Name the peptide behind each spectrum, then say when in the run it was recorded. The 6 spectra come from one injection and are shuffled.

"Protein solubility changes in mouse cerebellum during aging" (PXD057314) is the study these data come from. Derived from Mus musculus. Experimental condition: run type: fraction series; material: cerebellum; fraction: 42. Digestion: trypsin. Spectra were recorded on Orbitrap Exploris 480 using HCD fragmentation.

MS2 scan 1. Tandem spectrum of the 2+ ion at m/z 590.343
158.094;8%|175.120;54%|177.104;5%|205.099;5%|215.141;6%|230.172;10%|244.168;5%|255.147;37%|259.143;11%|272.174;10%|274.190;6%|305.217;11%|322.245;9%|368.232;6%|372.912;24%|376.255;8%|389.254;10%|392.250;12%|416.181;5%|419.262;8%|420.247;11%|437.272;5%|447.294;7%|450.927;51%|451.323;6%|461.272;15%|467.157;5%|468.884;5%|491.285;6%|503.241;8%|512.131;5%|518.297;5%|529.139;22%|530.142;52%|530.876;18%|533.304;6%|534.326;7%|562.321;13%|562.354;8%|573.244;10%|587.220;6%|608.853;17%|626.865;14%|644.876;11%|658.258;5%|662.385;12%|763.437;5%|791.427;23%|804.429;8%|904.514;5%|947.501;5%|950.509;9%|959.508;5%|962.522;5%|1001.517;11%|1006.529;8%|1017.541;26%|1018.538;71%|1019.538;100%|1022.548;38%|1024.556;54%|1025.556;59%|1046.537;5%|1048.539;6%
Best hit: (+304.21)-AASQELTR, probability 99%
Annotated peaks:
158.094;8% y1-NH3+|175.120;54% y1+|177.104;5% unassigned|205.099;5% unassigned|215.141;6% unassigned|230.172;10% unassigned|244.168;5% unassigned|255.147;37% unassigned|259.143;11% y2-NH3+|272.174;10% unassigned|274.190;6% unassigned|305.217;11% whole tag|322.245;9% unassigned|368.232;6% unassigned|372.912;24% unassigned|376.255;8% b1+|389.254;10% y3+|392.250;12% unassigned|416.181;5% unassigned|419.262;8% unassigned|420.247;11% unassigned|437.272;5% unassigned|447.294;7% b2+|450.927;51% unassigned|451.323;6% unassigned|461.272;15% unassigned|467.157;5% unassigned|468.884;5% unassigned|491.285;6% unassigned|503.241;8% unassigned|512.131;5% unassigned|518.297;5% y4+|529.139;22% unassigned|530.142;52% unassigned|530.876;18% unassigned|533.304;6% unassigned|534.326;7% b3+|562.321;13% unassigned|562.354;8% unassigned|573.244;10% unassigned|587.220;6% unassigned|608.853;17% unassigned|626.865;14% unassigned|644.876;11% unassigned|658.258;5% unassigned|662.385;12% b4+|763.437;5% a5+|791.427;23% b5+|804.429;8% y7+|904.514;5% b6+|947.501;5% unassigned|950.509;9% unassigned|959.508;5% unassigned|962.522;5% unassigned|1001.517;11% unassigned|1006.529;8% unassigned|1017.541;26% unassigned|1018.538;71% unassigned|1019.538;100% unassigned|1022.548;38% unassigned|1024.556;54% unassigned|1025.556;59% unassigned|1046.537;5% unassigned|1048.539;6% unassigned
RT (min): 25.2

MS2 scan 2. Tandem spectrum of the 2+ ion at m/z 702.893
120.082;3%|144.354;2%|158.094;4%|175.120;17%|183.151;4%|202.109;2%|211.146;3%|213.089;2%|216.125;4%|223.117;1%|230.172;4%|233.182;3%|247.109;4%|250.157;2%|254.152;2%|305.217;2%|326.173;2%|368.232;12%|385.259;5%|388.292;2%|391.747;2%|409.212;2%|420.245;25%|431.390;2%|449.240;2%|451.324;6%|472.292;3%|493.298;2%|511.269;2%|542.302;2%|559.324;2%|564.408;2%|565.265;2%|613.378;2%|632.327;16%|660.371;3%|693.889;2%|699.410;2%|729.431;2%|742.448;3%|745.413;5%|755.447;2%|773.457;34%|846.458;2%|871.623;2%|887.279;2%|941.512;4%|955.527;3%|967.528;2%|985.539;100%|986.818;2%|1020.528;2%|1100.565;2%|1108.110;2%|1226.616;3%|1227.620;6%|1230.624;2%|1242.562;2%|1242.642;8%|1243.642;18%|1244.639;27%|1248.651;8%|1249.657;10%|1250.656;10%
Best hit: (+304.21)-DPDITSSPIR, probability 99%
Annotated peaks:
120.082;3% unassigned|144.354;2% unassigned|158.094;4% y1-NH3+|175.120;17% y1+|183.151;4% PI-CO internal|202.109;2% unassigned|211.146;3% PI internal|213.089;2% PD internal|216.125;4% unassigned|223.117;1% unassigned|230.172;4% unassigned|233.182;3% unassigned|247.109;4% unassigned|250.157;2% unassigned|254.152;2% unassigned|305.217;2% whole tag|326.173;2% PDI internal|368.232;12% y3-NH3+|385.259;5% y3+|388.292;2% unassigned|391.747;2% unassigned|409.212;2% unassigned|420.245;25% b1+|431.390;2% unassigned|449.240;2% unassigned|451.324;6% unassigned|472.292;3% y4+|493.298;2% unassigned|511.269;2% unassigned|542.302;2% y5-NH3+|559.324;2% y5+|564.408;2% unassigned|565.265;2% unassigned|613.378;2% unassigned|632.327;16% b3+|660.371;3% y6+|693.889;2% prec-H2O++|699.410;2% unassigned|729.431;2% unassigned|742.448;3% unassigned|745.413;5% b4+|755.447;2% y7-H2O+|773.457;34% y7+|846.458;2% b5+|871.623;2% unassigned|887.279;2% unassigned|941.512;4% unassigned|955.527;3% unassigned|967.528;2% y9-H2O+|985.539;100% y9+|986.818;2% unassigned|1020.528;2% b7+|1100.565;2% unassigned|1108.110;2% unassigned|1226.616;3% unassigned|1227.620;6% unassigned|1230.624;2% unassigned|1242.562;2% unassigned|1242.642;8% unassigned|1243.642;18% unassigned|1244.639;27% unassigned|1248.651;8% unassigned|1249.657;10% unassigned|1250.656;10% unassigned
RT (min): 64.3

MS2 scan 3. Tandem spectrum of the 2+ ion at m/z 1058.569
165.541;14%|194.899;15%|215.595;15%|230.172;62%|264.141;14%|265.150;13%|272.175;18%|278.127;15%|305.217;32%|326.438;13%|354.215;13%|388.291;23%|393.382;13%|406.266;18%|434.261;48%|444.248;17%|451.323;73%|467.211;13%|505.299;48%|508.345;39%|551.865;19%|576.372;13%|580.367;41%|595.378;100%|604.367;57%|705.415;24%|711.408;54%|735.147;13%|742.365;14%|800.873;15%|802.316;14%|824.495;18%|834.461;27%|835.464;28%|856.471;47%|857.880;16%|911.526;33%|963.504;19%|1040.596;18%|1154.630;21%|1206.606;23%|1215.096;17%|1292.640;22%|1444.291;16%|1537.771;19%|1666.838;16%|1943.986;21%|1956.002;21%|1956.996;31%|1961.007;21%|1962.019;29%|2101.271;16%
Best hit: (+304.21)-EAVTEENQSLMEK(+304.21), probability 99%
Annotated peaks:
165.541;14% unassigned|194.899;15% unassigned|215.595;15% unassigned|230.172;62% unassigned|264.141;14% unassigned|265.150;13% unassigned|272.175;18% unassigned|278.127;15% unassigned|305.217;32% whole tag|326.438;13% unassigned|354.215;13% unassigned|388.291;23% unassigned|393.382;13% unassigned|406.266;18% a1+|434.261;48% b1+|444.248;17% unassigned|451.323;73% y1+|467.211;13% unassigned|505.299;48% b2+|508.345;39% unassigned|551.865;19% unassigned|576.372;13% a3+|580.367;41% y2+|595.378;100% unassigned|604.367;57% b3+|705.415;24% b4+|711.408;54% y3+|735.147;13% unassigned|742.365;14% unassigned|800.873;15% unassigned|802.316;14% unassigned|824.495;18% y4+|834.461;27% b5+|835.464;28% b5+ isotope|856.471;47% unassigned|857.880;16% unassigned|911.526;33% y5+|963.504;19% b6+|1040.596;18% unassigned|1154.630;21% unassigned|1206.606;23% unassigned|1215.096;17% unassigned|1292.640;22% b9+|1444.291;16% unassigned|1537.771;19% unassigned|1666.838;16% unassigned|1943.986;21% unassigned|1956.002;21% unassigned|1956.996;31% unassigned|1961.007;21% unassigned|1962.019;29% unassigned|2101.271;16% unassigned
RT (min): 81.5

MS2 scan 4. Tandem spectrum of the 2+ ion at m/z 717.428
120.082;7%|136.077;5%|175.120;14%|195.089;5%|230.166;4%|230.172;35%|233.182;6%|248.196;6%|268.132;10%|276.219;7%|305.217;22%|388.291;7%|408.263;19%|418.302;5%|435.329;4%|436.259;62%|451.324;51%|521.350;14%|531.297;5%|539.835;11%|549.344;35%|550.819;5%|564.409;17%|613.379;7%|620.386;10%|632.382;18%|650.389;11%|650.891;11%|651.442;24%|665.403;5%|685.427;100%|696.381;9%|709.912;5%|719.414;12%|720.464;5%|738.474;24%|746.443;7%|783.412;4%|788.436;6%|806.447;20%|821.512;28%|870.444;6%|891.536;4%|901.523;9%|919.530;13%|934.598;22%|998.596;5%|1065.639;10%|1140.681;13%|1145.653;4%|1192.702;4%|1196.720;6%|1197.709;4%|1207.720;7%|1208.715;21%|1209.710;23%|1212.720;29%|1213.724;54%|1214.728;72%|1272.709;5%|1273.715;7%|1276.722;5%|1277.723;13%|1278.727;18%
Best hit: (+304.21)-MLM(+15.99)SSIK(+304.21), probability 99%
Annotated peaks:
120.082;7% unassigned|136.077;5% unassigned|175.120;14% unassigned|195.089;5% unassigned|230.166;4% unassigned|230.172;35% unassigned|233.182;6% unassigned|248.196;6% unassigned|268.132;10% unassigned|276.219;7% unassigned|305.217;22% whole tag|388.291;7% unassigned|408.263;19% a1+|418.302;5% unassigned|435.329;4% unassigned|436.259;62% b1+|451.324;51% y1+|521.350;14% a2+|531.297;5% unassigned|539.835;11% unassigned|549.344;35% b2+|550.819;5% unassigned|564.409;17% y2+|613.379;7% unassigned|620.386;10% unassigned|632.382;18% b3-CH4SO+|650.389;11% unassigned|650.891;11% unassigned|651.442;24% y3+|665.403;5% unassigned|685.427;100% prec-CH4SO++|696.381;9% b3+|709.912;5% unassigned|719.414;12% b4-CH4SO+|720.464;5% y4-H2O+|738.474;24% y4+|746.443;7% unassigned|783.412;4% b4+|788.436;6% unassigned|806.447;20% b5-CH4SO+|821.512;28% y5-CH4SO+|870.444;6% b5+|891.536;4% unassigned|901.523;9% unassigned|919.530;13% b6-CH4SO+|934.598;22% y6-CH4SO+|998.596;5% y6+|1065.639;10% unassigned|1140.681;13% unassigned|1145.653;4% unassigned|1192.702;4% unassigned|1196.720;6% unassigned|1197.709;4% unassigned|1207.720;7% unassigned|1208.715;21% unassigned|1209.710;23% unassigned|1212.720;29% unassigned|1213.724;54% unassigned|1214.728;72% unassigned|1272.709;5% unassigned|1273.715;7% unassigned|1276.722;5% unassigned|1277.723;13% unassigned|1278.727;18% unassigned
RT (min): 80.1

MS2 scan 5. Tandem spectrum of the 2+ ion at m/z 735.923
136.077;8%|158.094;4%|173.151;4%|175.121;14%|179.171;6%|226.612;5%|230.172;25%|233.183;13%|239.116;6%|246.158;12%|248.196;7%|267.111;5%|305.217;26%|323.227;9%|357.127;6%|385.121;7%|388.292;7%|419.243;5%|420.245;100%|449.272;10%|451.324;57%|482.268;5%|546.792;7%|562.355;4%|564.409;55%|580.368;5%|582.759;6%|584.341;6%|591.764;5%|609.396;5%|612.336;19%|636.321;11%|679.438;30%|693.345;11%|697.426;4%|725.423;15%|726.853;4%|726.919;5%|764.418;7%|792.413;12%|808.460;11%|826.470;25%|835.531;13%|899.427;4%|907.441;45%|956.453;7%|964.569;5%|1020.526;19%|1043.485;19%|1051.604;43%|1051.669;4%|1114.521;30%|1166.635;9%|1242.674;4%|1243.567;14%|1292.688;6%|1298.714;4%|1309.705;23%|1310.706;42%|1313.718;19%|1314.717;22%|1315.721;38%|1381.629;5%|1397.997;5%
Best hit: (+304.21)-DSEGVDIK(+304.21), probability 99%
Annotated peaks:
136.077;8% unassigned|158.094;4% unassigned|173.151;4% unassigned|175.121;14% unassigned|179.171;6% unassigned|226.612;5% unassigned|230.172;25% unassigned|233.183;13% unassigned|239.116;6% unassigned|246.158;12% unassigned|248.196;7% unassigned|267.111;5% unassigned|305.217;26% whole tag|323.227;9% unassigned|357.127;6% unassigned|385.121;7% unassigned|388.292;7% unassigned|419.243;5% unassigned|420.245;100% b1+|449.272;10% unassigned|451.324;57% y1+|482.268;5% unassigned|546.792;7% unassigned|562.355;4% unassigned|564.409;55% y2+|580.368;5% unassigned|582.759;6% unassigned|584.341;6% unassigned|591.764;5% unassigned|609.396;5% unassigned|612.336;19% unassigned|636.321;11% b3+|679.438;30% y3+|693.345;11% b4+|697.426;4% unassigned|725.423;15% unassigned|726.853;4% unassigned|726.919;5% prec-H2O++|764.418;7% a5+|792.413;12% b5+|808.460;11% unassigned|826.470;25% unassigned|835.531;13% y5+|899.427;4% unassigned|907.441;45% b6+|956.453;7% unassigned|964.569;5% y6+|1020.526;19% b7+|1043.485;19% unassigned|1051.604;43% y7+|1051.669;4% unassigned|1114.521;30% unassigned|1166.635;9% unassigned|1242.674;4% unassigned|1243.567;14% unassigned|1292.688;6% unassigned|1298.714;4% unassigned|1309.705;23% unassigned|1310.706;42% unassigned|1313.718;19% unassigned|1314.717;22% unassigned|1315.721;38% unassigned|1381.629;5% unassigned|1397.997;5% unassigned
RT (min): 63.2

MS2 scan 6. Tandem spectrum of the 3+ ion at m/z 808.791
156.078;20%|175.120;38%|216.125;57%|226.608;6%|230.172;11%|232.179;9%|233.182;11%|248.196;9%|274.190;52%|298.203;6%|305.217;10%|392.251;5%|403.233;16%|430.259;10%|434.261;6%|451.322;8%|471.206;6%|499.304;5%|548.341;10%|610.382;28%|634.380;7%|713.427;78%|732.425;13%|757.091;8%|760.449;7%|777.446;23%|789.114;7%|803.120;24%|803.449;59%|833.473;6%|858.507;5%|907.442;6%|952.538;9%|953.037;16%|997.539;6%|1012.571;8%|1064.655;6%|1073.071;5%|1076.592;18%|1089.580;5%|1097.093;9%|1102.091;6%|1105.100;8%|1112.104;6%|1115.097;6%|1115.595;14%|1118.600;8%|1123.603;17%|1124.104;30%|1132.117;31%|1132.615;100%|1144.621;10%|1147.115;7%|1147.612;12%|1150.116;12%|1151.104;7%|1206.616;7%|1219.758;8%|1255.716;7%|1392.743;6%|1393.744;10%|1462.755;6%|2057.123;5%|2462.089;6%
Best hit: (+304.21)-SEIQAEQDRK(+304.21)VEEVR, probability 99%
Annotated peaks:
156.078;20% unassigned|175.120;38% y1+|216.125;57% unassigned|226.608;6% unassigned|230.172;11% unassigned|232.179;9% unassigned|233.182;11% unassigned|248.196;9% unassigned|274.190;52% y2+|298.203;6% unassigned|305.217;10% whole tag|392.251;5% b1+|403.233;16% y3+|430.259;10% unassigned|434.261;6% unassigned|451.322;8% unassigned|471.206;6% unassigned|499.304;5% unassigned|548.341;10% unassigned|610.382;28% y7++|634.380;7% b3+|713.427;78% unassigned|732.425;13% unassigned|757.091;8% unassigned|760.449;7% unassigned|777.446;23% unassigned|789.114;7% unassigned|803.120;24% prec-NH3+++|803.449;59% prec-NH3+++ isotope|833.473;6% b5+|858.507;5% unassigned|907.442;6% unassigned|952.538;9% y13++|953.037;16% y13++ isotope|997.539;6% unassigned|1012.571;8% unassigned|1064.655;6% unassigned|1073.071;5% unassigned|1076.592;18% unassigned|1089.580;5% unassigned|1097.093;9% unassigned|1102.091;6% unassigned|1105.100;8% unassigned|1112.104;6% unassigned|1115.097;6% unassigned|1115.595;14% unassigned|1118.600;8% unassigned|1123.603;17% unassigned|1124.104;30% unassigned|1132.117;31% unassigned|1132.615;100% unassigned|1144.621;10% unassigned|1147.115;7% unassigned|1147.612;12% unassigned|1150.116;12% unassigned|1151.104;7% unassigned|1206.616;7% unassigned|1219.758;8% y7+|1255.716;7% unassigned|1392.743;6% unassigned|1393.744;10% unassigned|1462.755;6% unassigned|2057.123;5% unassigned|2462.089;6% unassigned
RT (min): 53.6